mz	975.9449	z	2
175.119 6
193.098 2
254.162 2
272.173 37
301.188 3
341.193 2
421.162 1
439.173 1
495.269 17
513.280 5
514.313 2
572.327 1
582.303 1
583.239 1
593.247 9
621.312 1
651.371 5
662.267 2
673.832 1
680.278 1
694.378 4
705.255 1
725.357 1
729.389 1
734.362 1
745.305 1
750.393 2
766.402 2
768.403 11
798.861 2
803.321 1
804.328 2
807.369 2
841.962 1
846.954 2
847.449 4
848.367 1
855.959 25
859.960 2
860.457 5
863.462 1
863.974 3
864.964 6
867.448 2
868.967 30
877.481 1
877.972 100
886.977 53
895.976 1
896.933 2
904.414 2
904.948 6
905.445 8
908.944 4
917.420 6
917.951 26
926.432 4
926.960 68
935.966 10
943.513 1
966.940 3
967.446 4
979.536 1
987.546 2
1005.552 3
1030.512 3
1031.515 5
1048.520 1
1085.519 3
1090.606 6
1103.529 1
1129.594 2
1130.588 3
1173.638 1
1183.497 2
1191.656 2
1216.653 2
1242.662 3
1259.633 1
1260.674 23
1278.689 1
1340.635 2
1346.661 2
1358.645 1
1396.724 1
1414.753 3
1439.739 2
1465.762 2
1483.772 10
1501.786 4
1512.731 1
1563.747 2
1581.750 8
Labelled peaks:
y1 +R 175.119
y2 +P 272.173
y3 +S(ph) 439.173
y5 +PG 593.247
y6 +S 680.278
y10 1103.529
y11 +R 1259.633
b8 848.367
b13 1358.645
b15 +PG 1512.731
y2-H2O 254.162
y3-H3PO4 341.193
y3-H2O 421.162
y5-H3PO4 495.269
y6-H3PO4 582.303
y6-H2O 662.267
y10-H3PO4 1005.552
y10-H2O 1085.519
y11-H2O^2 621.312
y13-H3PO4^2 694.378
y13-H2O^2 734.362
b8-H3PO4 750.393
b9-H3PO4 847.449
b12-H3PO4 1173.638
b13-H3PO4 1260.674
b13-H2O 1340.635
b15-H3PO4 1414.753
b16-H3PO4 1581.750
p-H3PO4^2 926.960
p-H2O^2 966.940
p-NH3^2 967.446
First choice: AGLGS(ph)PERPPKTSPGS(ph)PR
Probability correct: 70%
Competing matches: AGLGSPERPPKTS(ph)PGS(ph)PR [25%]
Precursor neutral mass: 1949.875 Da

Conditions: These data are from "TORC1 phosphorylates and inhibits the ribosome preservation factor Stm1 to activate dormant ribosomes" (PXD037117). Species in the dataset: Saccharomyces cerevisiae and Homo sapiens. Sample conditions: extract: phosphopeptides (Fe(III)-IMAC enrichment). Note that the instrument was Orbitrap Fusion Lumos.